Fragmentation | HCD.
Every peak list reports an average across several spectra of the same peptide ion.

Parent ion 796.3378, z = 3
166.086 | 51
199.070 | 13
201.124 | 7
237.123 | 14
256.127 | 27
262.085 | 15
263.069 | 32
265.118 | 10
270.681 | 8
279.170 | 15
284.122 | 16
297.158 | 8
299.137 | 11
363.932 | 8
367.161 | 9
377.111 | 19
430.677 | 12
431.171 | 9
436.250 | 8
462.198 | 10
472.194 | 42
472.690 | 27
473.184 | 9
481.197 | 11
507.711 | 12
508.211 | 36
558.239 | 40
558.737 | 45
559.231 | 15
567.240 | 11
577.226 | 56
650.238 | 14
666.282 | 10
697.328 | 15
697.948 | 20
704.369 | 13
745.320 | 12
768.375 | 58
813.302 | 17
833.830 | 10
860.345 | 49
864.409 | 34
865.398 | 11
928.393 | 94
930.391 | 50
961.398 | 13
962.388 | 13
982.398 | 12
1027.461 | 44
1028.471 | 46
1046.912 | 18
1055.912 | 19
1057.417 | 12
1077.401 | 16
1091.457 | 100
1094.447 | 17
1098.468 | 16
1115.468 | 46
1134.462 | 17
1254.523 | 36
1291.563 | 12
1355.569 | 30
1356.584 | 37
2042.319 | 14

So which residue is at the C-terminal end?
Phenylalanine (F)

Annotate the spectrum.
- y1 +F, 166.086
- y2 +I, 279.170
- y5 +RDM[Oxidation], 697.328
- y6 +A, 768.375
- y7 +C[Carbamidomethyl], 928.393
- y8 +Y, 1091.457
- y9 +Y, 1254.523
- y10 +T, 1355.569
- b2 +VT, 201.124
- b4 +NM[Oxidation], 462.198
- b5 +D, 577.226
- b7 +PA, 745.320
- b8 +D, 860.345
- b9 +T, 961.398
- y6-CH4SO, 704.369
- y7-CH4SO, 864.409
- y8-CH4SO, 1027.461
- y10-CH4SO, 1291.563
- b3-H2O, 297.158
- b5-H2O, 559.231
- b11-H2O, 1115.468
- TY-CO internal, 237.123
- NM[Oxidation] internal, 262.085
- M[Oxidation]D internal, 263.069
- TY internal, 265.118
- DPA internal, 284.122
- NM[Oxidation]D internal, 377.111
- y7-CH4SO isotope, 865.398
- b9 isotope, 962.388
- y8-CH4SO isotope, 1028.471
- y10 isotope, 1356.584

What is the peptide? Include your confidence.
VTNM[Oxidation]DPADTATYYC[Carbamidomethyl]ARDM[Oxidation]IF [99%]

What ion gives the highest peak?
Assignment for m/z 1091.457: y8, i.e. the last 8 residues (YCARDMIF), charge 1+.

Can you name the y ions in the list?
y1, y2, y5, y6, y7, y8, y9 and y10.